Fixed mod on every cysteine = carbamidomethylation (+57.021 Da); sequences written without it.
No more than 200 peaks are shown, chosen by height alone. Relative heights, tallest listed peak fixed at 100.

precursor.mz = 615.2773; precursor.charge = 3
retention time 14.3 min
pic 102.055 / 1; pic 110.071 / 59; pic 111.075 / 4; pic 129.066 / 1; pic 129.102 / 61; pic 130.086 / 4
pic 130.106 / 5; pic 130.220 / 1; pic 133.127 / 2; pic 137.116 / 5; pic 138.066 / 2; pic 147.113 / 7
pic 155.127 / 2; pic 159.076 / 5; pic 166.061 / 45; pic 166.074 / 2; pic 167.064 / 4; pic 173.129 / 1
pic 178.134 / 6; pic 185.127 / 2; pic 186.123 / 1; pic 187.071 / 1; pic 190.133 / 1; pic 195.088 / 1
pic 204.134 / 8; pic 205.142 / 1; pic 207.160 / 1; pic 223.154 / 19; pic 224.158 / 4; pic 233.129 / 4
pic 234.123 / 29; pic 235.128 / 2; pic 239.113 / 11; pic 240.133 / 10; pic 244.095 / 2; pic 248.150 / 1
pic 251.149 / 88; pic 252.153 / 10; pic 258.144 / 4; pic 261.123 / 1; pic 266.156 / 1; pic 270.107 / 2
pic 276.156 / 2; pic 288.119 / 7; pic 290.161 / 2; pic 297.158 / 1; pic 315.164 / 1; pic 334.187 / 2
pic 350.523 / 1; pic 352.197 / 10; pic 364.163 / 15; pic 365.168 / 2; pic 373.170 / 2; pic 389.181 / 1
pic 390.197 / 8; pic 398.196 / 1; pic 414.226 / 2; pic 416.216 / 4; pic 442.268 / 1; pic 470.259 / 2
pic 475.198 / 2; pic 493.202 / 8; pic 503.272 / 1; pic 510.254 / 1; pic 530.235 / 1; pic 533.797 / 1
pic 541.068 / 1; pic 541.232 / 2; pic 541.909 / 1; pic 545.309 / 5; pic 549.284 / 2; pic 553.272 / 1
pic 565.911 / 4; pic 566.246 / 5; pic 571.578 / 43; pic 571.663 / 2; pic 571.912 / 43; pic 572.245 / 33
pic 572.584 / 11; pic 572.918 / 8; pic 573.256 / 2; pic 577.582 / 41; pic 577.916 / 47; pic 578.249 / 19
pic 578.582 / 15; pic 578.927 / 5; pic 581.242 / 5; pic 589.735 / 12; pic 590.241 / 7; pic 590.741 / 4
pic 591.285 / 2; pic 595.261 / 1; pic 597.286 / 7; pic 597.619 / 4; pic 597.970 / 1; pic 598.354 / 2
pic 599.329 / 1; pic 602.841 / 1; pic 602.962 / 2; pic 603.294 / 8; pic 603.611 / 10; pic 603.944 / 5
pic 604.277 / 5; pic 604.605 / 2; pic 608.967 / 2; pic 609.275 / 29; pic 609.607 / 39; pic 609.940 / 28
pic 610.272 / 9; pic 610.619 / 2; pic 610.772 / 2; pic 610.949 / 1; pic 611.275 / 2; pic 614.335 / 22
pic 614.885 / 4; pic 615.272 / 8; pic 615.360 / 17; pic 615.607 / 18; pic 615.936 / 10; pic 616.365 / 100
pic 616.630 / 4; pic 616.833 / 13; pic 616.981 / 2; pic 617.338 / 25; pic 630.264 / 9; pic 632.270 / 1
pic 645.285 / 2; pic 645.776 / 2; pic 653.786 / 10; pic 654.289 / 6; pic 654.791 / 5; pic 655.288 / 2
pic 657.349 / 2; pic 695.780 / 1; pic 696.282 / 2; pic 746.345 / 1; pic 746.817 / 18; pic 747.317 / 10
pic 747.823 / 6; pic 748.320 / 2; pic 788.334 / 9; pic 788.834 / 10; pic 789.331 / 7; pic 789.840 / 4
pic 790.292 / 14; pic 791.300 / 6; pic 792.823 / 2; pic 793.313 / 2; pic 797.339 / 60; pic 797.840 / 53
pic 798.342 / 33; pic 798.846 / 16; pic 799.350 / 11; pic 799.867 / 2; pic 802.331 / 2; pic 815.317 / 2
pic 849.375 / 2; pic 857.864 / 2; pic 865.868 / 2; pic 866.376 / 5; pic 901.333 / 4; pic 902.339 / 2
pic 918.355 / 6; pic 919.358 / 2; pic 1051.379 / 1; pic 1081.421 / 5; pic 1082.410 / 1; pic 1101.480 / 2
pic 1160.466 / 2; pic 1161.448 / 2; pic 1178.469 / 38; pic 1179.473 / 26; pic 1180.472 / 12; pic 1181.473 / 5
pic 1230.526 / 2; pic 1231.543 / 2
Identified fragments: y1 147.113, y2 204.134, y3 364.163, y4 493.202, y5 630.264, y6 790.292, y7 918.355, y8 1081.421, y9 1178.469, y9++ 589.735, y10++ 653.786, y12++ 746.817, y13++ 797.339, y14++ 865.868, y14+++ 577.582, b2 251.149, b3 352.197, y1-H2O 129.102, y1-NH3 130.086, y2-H2O 186.123, y4-H2O 475.198, y7-NH3 901.333, y9-H2O 1160.466, y9-NH3 1161.448, y13-H2O++ 788.334, b3-H2O 334.187, a2 223.154, prec-H2O+++ 609.275, prec-NH3+++ 609.607, internal-TG 159.076, internal-GE 187.071, internal-PY-CO 233.129, internal-HT 239.113, internal-EK-H2O 240.133, internal-EK 258.144, internal-PY 261.123, internal-TGE-H2O 270.107, internal-TGE 288.119, internal-GEK 315.164, internal-PYQ 389.181, internal-TGEK 416.216, internal-PYQCHE 815.317, Imm-E 102.055, Imm-H 110.071, Imm-H isotope 111.075, y1-H2O isotope 130.106, a2 isotope 224.158, b2 isotope 252.153, y3 isotope 365.168, y14+++ isotope 577.916, y14+++ 2nd isotope 578.249, y14+++ 3rd isotope 578.582, y9++ isotope 590.241, y9++ 2nd isotope 590.741, prec-NH3+++ isotope 609.940, prec-NH3+++ 2nd isotope 610.272, y10++ isotope 654.289, y10++ 2nd isotope 654.791, y10++ 3rd isotope 655.288, y12++ isotope 747.317, y12++ 2nd isotope 747.823, y12++ 3rd isotope 748.320, y13-H2O++ isotope 788.834, y13-H2O++ 2nd isotope 789.331, y6 isotope 791.300, y13++ isotope 797.840, y13++ 2nd isotope 798.342, y13++ 3rd isotope 798.846, y7-NH3 isotope 902.339, y7 isotope 919.358, y9 isotope 1179.473, y9 2nd isotope 1180.472, y9 3rd isotope 1181.473
Peptide: IHTGEKPYQCHECGK
Certainty: 0.99
Close rivals: none
Chemical formula: C77H118N24O25S2
Calculated monoisotopic mass: 1842.8141 Da
Precursor mass error: -2.2 ppm
Matched intensity: 60%
Bond coverage: 13 of 14
From protein: Zinc finger protein 184 (ZNF184, Q99676)
Location: 551-565
Organism: Homo sapiens
Residues the ladder does not order: G4-E5

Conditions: Sample source (organism): Homo sapiens. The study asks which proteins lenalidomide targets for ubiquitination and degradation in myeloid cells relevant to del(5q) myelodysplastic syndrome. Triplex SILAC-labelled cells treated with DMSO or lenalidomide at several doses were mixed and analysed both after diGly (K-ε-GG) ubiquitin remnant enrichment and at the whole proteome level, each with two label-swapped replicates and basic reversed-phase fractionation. Conditions of this sample: extract: whole proteome; method: triplex SILAC (light/medium/heavy), basic reversed-phase fractionation, Q Exactive; silac mix: light lenalidomide 1 uM, medium lenalidomide 10 uM, heavy DMSO; fraction: 13. Proteins were digested with trypsin. Fragmentation was carried out by HCD.